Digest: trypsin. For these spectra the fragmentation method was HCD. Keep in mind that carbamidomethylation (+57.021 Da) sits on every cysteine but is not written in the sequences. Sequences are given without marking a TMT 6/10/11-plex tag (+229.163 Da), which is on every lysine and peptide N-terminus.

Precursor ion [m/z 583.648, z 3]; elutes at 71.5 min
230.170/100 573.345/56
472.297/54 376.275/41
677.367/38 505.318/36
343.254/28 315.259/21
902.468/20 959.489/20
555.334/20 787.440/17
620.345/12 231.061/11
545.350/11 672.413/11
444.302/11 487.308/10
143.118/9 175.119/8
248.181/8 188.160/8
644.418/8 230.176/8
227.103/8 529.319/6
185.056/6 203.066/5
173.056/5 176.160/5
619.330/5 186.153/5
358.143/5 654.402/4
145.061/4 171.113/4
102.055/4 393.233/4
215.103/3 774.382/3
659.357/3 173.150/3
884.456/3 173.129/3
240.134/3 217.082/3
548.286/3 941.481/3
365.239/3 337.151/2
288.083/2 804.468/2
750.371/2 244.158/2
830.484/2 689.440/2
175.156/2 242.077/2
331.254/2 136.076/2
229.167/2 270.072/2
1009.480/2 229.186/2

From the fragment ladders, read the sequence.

The 3+ precursor at m/z 583.648 corresponds to a neutral mass of 1747.922 Da.

y ions, from the C-terminus, starting at water plus a proton (19.018):
y1 376.275: +357.257 = K(+229.16)
y2 505.318: +129.043 = E
y3 620.345: +115.027 = D
y4 677.367: +57.022 = G
Difference between MH+ and the last y ion: 1071.56 = a stretch of undetermined residues

b series, N-terminal end first, starting from the mass of a proton (1.007):
b1 343.254: +342.247 = L/I with the terminal +229.16
b2 472.297: +129.043 = E
b3 573.345: +101.048 = T
b4 672.413: +99.068 = V
b5 787.440: +115.027 = D
b6 902.468: +115.028 = D
b7 959.489: +57.021 = G

b 959.489 plus y 677.367 differs from the neutral mass plus two protons by 113.08 = L/I

Matched to IETVDDGLGDEK, 1747.925 Da calc. The steps do not tell L from I, so the letters chosen there are not shown by the ladders.

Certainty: very high, 99%
Annotated peaks: cleaved tag (230.170) | b3 (573.345) | b2 (472.297) | y1 (376.275) | y4 (677.367) | y2 (505.318) | b1 (343.254) | a1 (315.259) | b6 (902.468) | b7 (959.489) | b3-H2O (555.334) | b5 (787.440) | y3 (620.345) | DD internal (231.061) | a3 (545.350) | b4 (672.413) | a2 (444.302) | y2-H2O (487.308) | GL-CO internal (143.118) | a4 (644.418) | DD-CO internal (203.066) | DG internal (173.056) | b4-H2O (654.402) | DG-CO internal (145.061) | GL internal (171.113) | E immonium (102.055) | VD internal (215.103) | y4-H2O (659.357) | b6-H2O (884.456) | b7-H2O (941.481) | DDG internal (288.083) | y2-H2O^2+ (244.158)